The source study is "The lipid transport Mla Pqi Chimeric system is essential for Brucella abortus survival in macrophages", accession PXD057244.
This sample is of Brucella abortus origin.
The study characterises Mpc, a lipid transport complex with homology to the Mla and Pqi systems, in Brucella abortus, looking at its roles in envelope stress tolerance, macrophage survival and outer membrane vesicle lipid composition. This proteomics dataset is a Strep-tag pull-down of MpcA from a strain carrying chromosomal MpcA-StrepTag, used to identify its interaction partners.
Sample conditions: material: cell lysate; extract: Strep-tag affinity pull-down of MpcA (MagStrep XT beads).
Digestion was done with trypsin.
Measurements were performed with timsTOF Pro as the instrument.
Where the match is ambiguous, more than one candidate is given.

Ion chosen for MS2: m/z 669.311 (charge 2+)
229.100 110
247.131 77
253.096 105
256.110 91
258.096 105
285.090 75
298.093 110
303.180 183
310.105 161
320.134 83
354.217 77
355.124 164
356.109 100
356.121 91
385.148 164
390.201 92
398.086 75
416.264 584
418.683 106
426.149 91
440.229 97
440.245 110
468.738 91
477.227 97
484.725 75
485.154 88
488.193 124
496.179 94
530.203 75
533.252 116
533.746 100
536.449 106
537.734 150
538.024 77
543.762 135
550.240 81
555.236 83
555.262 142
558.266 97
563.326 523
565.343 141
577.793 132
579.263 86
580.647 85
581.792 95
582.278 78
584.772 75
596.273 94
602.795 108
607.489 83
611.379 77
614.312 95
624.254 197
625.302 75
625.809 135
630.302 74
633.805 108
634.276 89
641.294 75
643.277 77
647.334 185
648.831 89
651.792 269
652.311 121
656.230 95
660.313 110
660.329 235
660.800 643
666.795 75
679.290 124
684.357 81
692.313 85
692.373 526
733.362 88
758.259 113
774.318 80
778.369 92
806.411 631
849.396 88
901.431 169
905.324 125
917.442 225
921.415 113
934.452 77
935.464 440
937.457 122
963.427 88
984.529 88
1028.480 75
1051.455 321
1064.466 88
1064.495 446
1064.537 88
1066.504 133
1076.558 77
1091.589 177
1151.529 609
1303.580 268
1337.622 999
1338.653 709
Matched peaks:
y2+ +QR 303.180
y3+ +L 416.264
y4+ +F 563.326
y5+ +E 692.373
y6+ +N 806.411
y7+ +E 935.464
y8+ +E 1064.495
y9+ +S 1151.529
y7-H2O+ 917.442
b2-H2O+ 256.110
b3-H2O+ 385.148
b6-NH3+ 758.259
b7-NH3+ 905.324
parent-H2O++ 660.313
parent-NH3++ 660.800
EFL internal 390.201
ID: WSEENEFLQR
Match confidence: 0.99
Theoretical neutral mass: 1336.6048 Da; Bonds covered: 8 of 9; Protein: Ribonucleoside-diphosphate reductase subunit beta (nrdF, Q577C9); Location: 134-143; Order taken from the database: Q9-R10